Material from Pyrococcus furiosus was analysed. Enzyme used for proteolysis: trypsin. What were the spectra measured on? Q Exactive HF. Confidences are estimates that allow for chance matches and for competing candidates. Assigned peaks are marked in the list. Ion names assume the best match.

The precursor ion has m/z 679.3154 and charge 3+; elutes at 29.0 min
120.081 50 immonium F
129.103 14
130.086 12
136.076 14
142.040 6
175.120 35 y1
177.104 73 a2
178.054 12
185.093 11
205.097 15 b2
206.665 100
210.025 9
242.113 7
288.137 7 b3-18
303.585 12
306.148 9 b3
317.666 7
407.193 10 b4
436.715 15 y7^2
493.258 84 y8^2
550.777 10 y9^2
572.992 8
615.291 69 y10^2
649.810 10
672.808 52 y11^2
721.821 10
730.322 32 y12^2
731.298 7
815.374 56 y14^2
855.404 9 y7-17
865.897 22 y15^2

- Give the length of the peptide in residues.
  Number of residues: 18.

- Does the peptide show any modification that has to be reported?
  Nope.

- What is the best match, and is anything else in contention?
  GFTTGIDDEDLPEEARDR [almost certain]